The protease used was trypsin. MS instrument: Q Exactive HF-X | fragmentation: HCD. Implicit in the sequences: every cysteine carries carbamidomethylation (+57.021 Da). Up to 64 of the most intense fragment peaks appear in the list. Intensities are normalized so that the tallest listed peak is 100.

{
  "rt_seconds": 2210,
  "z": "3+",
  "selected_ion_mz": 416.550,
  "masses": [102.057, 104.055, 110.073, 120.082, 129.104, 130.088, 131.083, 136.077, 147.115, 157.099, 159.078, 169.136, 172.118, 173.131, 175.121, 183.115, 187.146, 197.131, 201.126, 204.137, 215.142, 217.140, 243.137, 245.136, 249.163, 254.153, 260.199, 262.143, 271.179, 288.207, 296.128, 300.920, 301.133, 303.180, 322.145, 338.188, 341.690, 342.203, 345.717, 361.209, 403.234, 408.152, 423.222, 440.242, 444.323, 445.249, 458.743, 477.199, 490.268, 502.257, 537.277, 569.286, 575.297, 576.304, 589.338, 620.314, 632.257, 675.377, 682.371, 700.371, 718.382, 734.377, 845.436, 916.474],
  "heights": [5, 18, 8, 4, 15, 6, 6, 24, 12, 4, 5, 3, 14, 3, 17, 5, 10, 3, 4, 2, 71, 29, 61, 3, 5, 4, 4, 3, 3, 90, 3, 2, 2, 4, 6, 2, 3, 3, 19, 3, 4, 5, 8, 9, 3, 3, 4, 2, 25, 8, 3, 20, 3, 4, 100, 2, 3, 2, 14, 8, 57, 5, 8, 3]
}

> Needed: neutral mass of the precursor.
It comes to 1246.628 Da, via (m/z − 1.00728) × 3.

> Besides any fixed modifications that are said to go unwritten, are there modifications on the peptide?
No, none.

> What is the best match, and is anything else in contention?
MLSAYIEHQR (confidence 99%)

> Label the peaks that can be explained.
102.057 Imm-E | 104.055 Imm-M | 110.073 Imm-H | 136.077 Imm-Y | 175.121 y1 | 217.140 a2 | 245.136 b2 | 303.180 y2 | 322.145 internal SAY | 341.690 y5++ | 423.222 y6++ | 440.242 y3 | 458.743 y7++ | 502.257 y8++ | 569.286 y4 | 682.371 y5 | 845.436 y6 | 916.474 y7
Looks chimeric with: IEVSDIR/2 at m/z 416.24, with 243.137 b2 | 288.207 y2 | 403.234 y3 | 490.268 y4 | 589.338 y5 | 718.382 y6